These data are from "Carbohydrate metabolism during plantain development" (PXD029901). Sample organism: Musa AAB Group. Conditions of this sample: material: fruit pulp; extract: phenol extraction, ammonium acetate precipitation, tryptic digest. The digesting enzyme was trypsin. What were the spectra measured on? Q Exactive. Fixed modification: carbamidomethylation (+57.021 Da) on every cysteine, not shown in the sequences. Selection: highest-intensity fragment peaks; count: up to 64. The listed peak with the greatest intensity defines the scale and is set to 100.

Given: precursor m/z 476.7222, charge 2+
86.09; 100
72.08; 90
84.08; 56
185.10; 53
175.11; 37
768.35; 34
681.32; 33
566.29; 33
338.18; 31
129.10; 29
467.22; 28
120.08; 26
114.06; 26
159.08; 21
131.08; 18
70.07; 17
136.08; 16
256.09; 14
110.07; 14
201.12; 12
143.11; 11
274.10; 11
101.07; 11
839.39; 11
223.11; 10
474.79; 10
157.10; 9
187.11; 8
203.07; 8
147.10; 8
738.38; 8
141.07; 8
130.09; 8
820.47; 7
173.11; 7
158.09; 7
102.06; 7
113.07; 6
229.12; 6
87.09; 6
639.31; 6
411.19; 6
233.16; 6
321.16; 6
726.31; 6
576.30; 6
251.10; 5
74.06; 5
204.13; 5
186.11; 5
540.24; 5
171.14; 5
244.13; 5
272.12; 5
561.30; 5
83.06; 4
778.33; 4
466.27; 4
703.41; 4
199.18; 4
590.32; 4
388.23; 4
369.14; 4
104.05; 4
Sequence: (ac)-AASDVEYR (0.99)
Theoretical neutral mass: 951.4298 Da
Error: +0.1 ppm
Explained intensity: 39%
Cleavages seen: 7 of 7
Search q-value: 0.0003
Observed mass: 951.430 Da
Assignments:
- Imm-V, 72.08
- Imm-E, 102.06
- b1+, 114.06
- Imm-Y, 136.08
- a2+, 157.10
- y1-NH3+, 158.09
- a3+, 244.13
- internal ASD-H2O, 256.09
- b3+, 272.12
- internal ASD, 274.10
- y2-NH3+, 321.16
- y2+, 338.18
- b4-H2O+, 369.14
- y7-H2O++, 411.19
- y3+, 467.22
- y4+, 566.29
- y5+, 681.32
- y6+, 768.35
- b7+, 778.33
- y7+, 839.39